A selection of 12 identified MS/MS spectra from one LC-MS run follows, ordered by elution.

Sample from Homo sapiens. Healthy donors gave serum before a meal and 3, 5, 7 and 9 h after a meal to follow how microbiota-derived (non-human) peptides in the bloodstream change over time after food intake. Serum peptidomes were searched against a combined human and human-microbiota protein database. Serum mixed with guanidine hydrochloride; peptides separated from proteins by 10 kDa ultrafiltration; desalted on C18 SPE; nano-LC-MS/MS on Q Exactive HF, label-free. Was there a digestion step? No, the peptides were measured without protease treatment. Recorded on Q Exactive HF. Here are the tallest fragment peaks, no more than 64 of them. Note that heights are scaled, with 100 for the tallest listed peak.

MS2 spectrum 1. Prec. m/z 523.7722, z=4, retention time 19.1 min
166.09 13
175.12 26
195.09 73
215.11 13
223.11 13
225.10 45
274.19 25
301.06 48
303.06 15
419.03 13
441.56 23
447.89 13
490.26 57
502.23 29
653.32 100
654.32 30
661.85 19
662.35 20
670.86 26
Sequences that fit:
* SHKDLGKKDTETVYSEVR [0.90]
Explained intensity: 42% | Backbone bonds with an ion: 5 of 17 | Protein match: Platelet endothelial cell adhesion molecule (PECAM1, P16284) | Residues whose order the peaks leave open: S1-H2, K3-V13, S15-E16
Peak assignments:
* 175.12 = y1+
* 274.19 = y2+
* 490.26 = y4+
* 653.32 = y5+
* 225.10 = b2+

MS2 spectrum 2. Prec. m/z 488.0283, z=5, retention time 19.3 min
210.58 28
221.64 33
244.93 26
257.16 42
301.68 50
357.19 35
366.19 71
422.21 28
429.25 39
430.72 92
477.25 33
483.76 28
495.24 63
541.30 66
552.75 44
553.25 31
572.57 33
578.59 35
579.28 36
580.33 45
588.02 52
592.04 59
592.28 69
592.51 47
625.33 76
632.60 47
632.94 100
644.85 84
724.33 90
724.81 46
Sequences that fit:
* AERIAYQRNDDDEEEAARER [0.90]
Explained intensity: 46% | Backbone bonds with an ion: 8 of 19 | Protein match: Caldesmon (CALD1, Q05682) | Residues whose order the peaks leave open: A1-R3, I4-A5, Y6-R8, N9-D11, A16-R20
Peak assignments:
* 301.68 = y5++
* 366.19 = y6++
* 430.72 = y7++
* 495.24 = y8++
* 552.75 = y9++
* 724.81 = y12++
* 632.60 = y15+++
* 357.19 = b3+
* 541.30 = b5+
* 724.33 = b12++
* 632.94 = y15+++ M+1

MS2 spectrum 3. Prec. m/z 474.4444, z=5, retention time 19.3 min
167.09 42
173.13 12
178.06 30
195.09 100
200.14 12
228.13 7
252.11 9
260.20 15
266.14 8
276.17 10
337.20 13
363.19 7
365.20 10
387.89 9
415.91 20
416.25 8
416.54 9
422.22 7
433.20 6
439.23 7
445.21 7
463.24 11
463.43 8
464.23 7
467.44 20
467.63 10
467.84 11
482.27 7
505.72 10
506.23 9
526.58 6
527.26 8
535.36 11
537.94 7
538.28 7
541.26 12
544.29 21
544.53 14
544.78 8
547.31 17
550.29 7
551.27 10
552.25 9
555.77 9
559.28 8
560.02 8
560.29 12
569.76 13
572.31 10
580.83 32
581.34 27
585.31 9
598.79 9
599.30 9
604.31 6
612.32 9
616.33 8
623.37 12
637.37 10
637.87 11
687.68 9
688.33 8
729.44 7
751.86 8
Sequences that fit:
* GHGLGHGHEQQHGLGHGHKFKL [0.99]
Explained intensity: 35% | Backbone bonds with an ion: 11 of 21 | Protein match: Kininogen-1 (KNG1, P01042) | Residues whose order the peaks leave open: G1-H2, G7-Q11, G13-G15, G17-H18, K19-F20, K21-L22
Peak assignments:
* 260.20 = y2+
* 535.36 = y4+
* 729.44 = y6+
* 547.31 = y10++
* 195.09 = b2+
* 252.11 = b3+
* 365.20 = b4+
* 422.22 = b5+
* 559.28 = b6+
* 569.76 = b11++
* 751.86 = b15++
* 541.26 = b6-H2O+
* 167.09 = a2+
* 337.20 = a4+
* 228.13 = internal GLG

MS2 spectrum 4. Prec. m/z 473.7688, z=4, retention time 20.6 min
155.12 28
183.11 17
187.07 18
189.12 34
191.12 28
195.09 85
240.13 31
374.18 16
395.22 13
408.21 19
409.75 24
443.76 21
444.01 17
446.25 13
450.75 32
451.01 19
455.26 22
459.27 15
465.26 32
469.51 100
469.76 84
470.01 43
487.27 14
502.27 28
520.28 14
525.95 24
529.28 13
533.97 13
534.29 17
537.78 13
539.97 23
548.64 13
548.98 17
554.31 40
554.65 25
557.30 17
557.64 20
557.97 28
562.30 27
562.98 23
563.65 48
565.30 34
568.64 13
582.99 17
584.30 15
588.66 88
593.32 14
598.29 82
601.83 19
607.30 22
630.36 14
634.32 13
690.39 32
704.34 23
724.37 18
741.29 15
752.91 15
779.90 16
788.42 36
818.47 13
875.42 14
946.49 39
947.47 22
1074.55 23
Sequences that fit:
* KAFSRQNIEKKMNKLG [0.90]
Explained intensity: 35% | Backbone bonds with an ion: 7 of 15 | Protein match: Caveolae-associated protein 2 (CAVIN2, O95810) | Residues whose order the peaks leave open: A2-Q6, N7-E9, M12-N13, L15-G16
Peak assignments:
* 189.12 = y2+
* 562.30 = y5+
* 690.39 = y6+
* 409.75 = y7++
* 588.66 = y15+++
* 240.13 = b6+++
* 1074.55 = b9+
* 537.78 = b9++
* 601.83 = b10++
* 788.42 = b13++
* 525.95 = b13+++
* 568.64 = b14+++
* 465.26 = y8-H2O++
* 183.11 = b2-NH3+
* 408.21 = b7-NH3++
* 529.28 = b9-NH3++
* 593.32 = b10-NH3++
* 779.90 = b13-NH3++
* 469.51 = parent-NH3++++
* 374.18 = internal KMN
* 487.27 = internal MNKL

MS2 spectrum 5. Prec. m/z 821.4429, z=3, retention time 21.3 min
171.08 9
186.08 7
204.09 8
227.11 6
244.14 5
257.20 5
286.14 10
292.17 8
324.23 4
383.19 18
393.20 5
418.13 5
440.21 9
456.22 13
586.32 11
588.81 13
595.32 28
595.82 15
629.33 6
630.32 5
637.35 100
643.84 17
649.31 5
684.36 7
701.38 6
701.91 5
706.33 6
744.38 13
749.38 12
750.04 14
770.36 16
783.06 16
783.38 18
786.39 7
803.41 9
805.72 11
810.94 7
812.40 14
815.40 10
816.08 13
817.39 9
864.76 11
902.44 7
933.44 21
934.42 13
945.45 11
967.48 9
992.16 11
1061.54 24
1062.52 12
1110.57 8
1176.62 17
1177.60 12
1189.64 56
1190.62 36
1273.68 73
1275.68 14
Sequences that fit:
* SRPDSNIYKKPPIYKQRESVG [0.90]
Explained intensity: 48% | Backbone bonds with an ion: 6 of 20 | Protein match: Dematin (DMTN, Q08495) | Residues whose order the peaks leave open: S1-D4, S5-I7, P12-G21
Peak assignments:
* 1176.62 = y10+
* 588.81 = y10++
* 1273.68 = y11+
* 637.35 = y11++
* 456.22 = b4+
* 770.36 = b7+
* 933.44 = b8+
* 1061.54 = b9+
* 1189.64 = b10+
* 595.32 = b10++
* 643.84 = b11++
* 227.11 = b2-NH3+
* 586.32 = b10-H2O++
* 257.20 = internal KK
* 292.17 = internal YK

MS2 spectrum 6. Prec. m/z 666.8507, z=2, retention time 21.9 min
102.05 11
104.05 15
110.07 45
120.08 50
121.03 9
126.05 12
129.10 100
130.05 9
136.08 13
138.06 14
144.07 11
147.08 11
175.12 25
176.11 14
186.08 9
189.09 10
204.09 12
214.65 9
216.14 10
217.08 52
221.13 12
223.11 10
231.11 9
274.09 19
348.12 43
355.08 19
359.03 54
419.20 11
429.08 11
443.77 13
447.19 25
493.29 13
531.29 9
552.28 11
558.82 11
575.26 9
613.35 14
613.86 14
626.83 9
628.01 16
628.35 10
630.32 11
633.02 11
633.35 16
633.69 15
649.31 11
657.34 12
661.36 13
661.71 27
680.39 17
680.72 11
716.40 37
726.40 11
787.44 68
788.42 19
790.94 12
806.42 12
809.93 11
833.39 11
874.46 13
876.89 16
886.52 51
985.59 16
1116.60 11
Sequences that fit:
* SEMVVAGKLQDR [0.99]
Explained intensity: 35% | Backbone bonds with an ion: 7 of 11 | Protein match: Inter-alpha-trypsin inhibitor heavy chain H4 (ITIH4, Q14624) | Residues whose order the peaks leave open: S1-E2, G7-K8, L9-D11
Peak assignments:
* 175.12 = y1+
* 531.29 = y4+
* 716.40 = y6+
* 787.44 = y7+
* 886.52 = y8+
* 443.77 = y8++
* 985.59 = y9+
* 493.29 = y9++
* 1116.60 = y10+
* 558.82 = y10++
* 217.08 = b2+
* 348.12 = b3+
* 447.19 = b4+
* 189.09 = a2+
* 419.20 = a4+
* 102.05 = imm. E
* 104.05 = imm. M

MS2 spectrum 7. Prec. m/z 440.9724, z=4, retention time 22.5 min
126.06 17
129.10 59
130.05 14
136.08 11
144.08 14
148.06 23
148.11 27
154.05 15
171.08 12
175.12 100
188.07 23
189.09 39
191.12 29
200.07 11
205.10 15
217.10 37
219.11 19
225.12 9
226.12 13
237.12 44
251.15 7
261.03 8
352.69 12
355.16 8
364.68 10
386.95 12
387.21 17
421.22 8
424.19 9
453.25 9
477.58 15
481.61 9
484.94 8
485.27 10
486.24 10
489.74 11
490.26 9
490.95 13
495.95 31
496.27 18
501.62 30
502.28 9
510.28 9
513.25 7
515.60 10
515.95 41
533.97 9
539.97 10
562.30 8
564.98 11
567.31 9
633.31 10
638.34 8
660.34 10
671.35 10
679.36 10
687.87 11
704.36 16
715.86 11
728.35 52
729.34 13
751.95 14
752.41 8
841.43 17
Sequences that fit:
* SEPQEVLHIGSAHNRS [0.90]
Explained intensity: 19% | Backbone bonds with an ion: 6 of 15 | Protein match: PDZ and LIM domain protein 1 (PDLIM1, O00151) | Residues whose order the peaks leave open: S1-E2, P3-Q4, E5-L7, G10-A12, H13-S16
Peak assignments:
* 513.25 = y4+
* 728.35 = y7+
* 364.68 = y7++
* 841.43 = y8+
* 421.22 = y8++
* 489.74 = y9++
* 660.34 = y12++
* 515.60 = y14+++
* 386.95 = y14++++
* 715.86 = y13-NH3++
* 424.19 = b4-H2O+
* 189.09 = a2+
* 387.21 = y14++++ M+1

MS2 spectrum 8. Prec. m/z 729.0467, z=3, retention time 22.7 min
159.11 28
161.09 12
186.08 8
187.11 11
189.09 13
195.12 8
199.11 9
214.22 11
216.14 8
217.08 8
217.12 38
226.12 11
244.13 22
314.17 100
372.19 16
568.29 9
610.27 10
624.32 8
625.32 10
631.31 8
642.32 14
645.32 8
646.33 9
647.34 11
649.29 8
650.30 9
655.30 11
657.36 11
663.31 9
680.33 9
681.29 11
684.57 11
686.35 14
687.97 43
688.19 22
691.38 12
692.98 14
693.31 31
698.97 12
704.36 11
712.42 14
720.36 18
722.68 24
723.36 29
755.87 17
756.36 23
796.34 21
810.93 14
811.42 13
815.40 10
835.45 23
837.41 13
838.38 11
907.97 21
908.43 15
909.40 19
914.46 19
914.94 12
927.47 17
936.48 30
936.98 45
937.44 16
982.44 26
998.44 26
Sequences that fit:
* SVNQDHDLKPLGPKSGPTPPT [0.90]
Explained intensity: 29% | Backbone bonds with an ion: 6 of 20 | Protein match: FYN-binding protein 1 (FYB1, O15117) | Residues whose order the peaks leave open: S1-V2, N3-H6, D7-L8, K9-L11, G12-T18, P20-T21
Peak assignments:
* 217.12 = y2+
* 314.17 = y3+
* 187.11 = b2+
* 681.29 = b6+
* 909.40 = b8+
* 624.32 = b11++
* 936.48 = b18++
* 199.11 = y2-H2O+
* 927.47 = b18-H2O++
* 159.11 = a2+
* 936.98 = b18++ M+1

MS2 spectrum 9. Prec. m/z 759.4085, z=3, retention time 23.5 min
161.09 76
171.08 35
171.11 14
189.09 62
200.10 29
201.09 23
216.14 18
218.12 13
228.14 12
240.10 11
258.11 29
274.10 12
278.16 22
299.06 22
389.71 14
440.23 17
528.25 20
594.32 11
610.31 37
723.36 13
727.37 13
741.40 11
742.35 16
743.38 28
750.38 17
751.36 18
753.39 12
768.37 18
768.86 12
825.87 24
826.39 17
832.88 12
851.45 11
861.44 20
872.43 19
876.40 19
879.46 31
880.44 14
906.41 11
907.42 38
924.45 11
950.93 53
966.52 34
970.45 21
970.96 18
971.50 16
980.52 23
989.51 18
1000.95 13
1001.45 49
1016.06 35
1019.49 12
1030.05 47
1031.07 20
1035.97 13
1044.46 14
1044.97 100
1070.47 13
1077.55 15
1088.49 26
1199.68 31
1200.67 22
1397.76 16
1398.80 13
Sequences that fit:
* TRHSQPATPTPLQSRTSIVQA [0.90]
Explained intensity: 26% | Backbone bonds with an ion: 6 of 20 | Protein match: PDZ and LIM domain protein 7 (PDLIM7, Q9NR12) | Residues whose order the peaks leave open: T1-Q5, P6-A7, P9-T10, P11-I18, Q20-A21
Peak assignments:
* 218.12 = y2+
* 1199.68 = y11+
* 1397.76 = y13+
* 610.31 = b5+
* 389.71 = b7++
* 879.46 = b8+
* 440.23 = b8++
* 1077.55 = b10+
* 980.52 = b18++
* 1030.05 = b19++
* 200.10 = y2-H2O+
* 201.09 = y2-NH3+
* 741.40 = y14-NH3++
* 861.44 = b8-H2O+
* 743.38 = b14-NH3++
* 971.50 = b18-H2O++
* 851.45 = a8+

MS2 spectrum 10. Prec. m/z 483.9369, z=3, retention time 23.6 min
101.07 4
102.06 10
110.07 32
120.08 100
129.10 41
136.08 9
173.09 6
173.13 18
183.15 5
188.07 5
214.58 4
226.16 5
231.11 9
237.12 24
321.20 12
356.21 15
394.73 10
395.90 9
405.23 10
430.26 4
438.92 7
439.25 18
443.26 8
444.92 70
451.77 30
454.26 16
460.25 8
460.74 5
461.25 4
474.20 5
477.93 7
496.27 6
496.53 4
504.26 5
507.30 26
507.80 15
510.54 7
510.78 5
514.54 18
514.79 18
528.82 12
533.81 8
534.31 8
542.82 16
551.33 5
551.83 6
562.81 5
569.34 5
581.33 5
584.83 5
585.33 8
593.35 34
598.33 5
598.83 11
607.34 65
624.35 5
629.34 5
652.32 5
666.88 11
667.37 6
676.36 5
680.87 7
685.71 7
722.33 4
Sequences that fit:
* RLSQRFPKAEFA [0.99]
Explained intensity: 37% | Backbone bonds with an ion: 6 of 11 | Protein match: Albumin (ALB, P02768) | Residues whose order the peaks leave open: R1-R5, F11-A12
Peak assignments:
* 237.12 = y2+
* 321.20 = b5++
* 394.73 = b6++
* 443.26 = b7++
* 507.30 = b8++
* 542.82 = b9++
* 607.34 = b10++
* 624.35 = b5-NH3+
* 533.81 = b9-H2O++
* 534.31 = b9-NH3++
* 598.33 = b10-H2O++
* 598.83 = b10-NH3++
* 477.93 = parent-H2O+++
* 101.07 = imm. Q
* 102.06 = imm. E
* 120.08 = imm. F

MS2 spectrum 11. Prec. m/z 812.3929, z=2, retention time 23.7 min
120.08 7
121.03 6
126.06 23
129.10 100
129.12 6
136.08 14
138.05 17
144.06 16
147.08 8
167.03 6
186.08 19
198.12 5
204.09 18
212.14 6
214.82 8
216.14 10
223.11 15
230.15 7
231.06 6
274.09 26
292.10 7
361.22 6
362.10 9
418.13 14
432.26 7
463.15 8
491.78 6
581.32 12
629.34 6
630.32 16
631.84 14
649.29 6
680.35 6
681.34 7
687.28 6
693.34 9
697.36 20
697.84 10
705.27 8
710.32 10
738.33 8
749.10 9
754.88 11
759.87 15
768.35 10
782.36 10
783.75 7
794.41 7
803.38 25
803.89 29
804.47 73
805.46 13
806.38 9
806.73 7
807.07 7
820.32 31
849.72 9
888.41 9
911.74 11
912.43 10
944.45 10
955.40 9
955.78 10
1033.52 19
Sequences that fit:
* DDMTKNDPFKARVS [0.99]
Explained intensity: 32% | Backbone bonds with an ion: 8 of 13 | Protein match: Zyxin (ZYX, Q15942) | Residues whose order the peaks leave open: K5-D7, P8-K10, R12-V13
Peak assignments:
* 361.22 = y3+
* 432.26 = y4+
* 804.47 = y7+
* 581.32 = y10++
* 631.84 = y11++
* 697.36 = y12++
* 754.88 = y13++
* 231.06 = b2+
* 362.10 = b3+
* 463.15 = b4+
* 820.32 = b7+
* 759.87 = b13++
* 687.28 = b6-H2O+
* 803.38 = parent-H2O++
* 803.89 = parent-NH3++
* 120.08 = imm. F

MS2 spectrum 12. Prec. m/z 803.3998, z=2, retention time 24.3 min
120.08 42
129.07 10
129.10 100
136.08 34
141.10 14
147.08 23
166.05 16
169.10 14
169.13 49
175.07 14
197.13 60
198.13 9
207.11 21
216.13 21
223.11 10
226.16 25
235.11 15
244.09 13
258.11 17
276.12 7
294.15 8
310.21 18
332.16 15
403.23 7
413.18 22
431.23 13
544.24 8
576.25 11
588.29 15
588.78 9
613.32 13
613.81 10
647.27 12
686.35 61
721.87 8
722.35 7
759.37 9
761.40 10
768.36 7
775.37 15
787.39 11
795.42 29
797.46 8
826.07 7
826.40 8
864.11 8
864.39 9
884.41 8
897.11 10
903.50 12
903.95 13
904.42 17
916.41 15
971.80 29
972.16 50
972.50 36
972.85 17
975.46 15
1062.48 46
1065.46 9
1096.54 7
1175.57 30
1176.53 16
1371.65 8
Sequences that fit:
* YAPVISAEKAYHEQ [0.99]
Explained intensity: 36% | Backbone bonds with an ion: 13 of 13 | Residues whose order the peaks leave open: none
Peak assignments:
* 147.08 = y1+
* 276.12 = y2+
* 413.18 = y3+
* 576.25 = y4+
* 647.27 = y5+
* 775.37 = y6+
* 904.42 = y7+
* 975.46 = y8+
* 1062.48 = y9+
* 1175.57 = y10+
* 588.29 = y10++
* 686.35 = y12++
* 721.87 = y13++
* 235.11 = b2+
* 332.16 = b3+
* 431.23 = b4+
* 129.07 = y1-H2O+
* 258.11 = y2-H2O+
* 207.11 = a2+
* 403.23 = a4+
* 310.21 = internal PVI
* 136.08 = imm. Y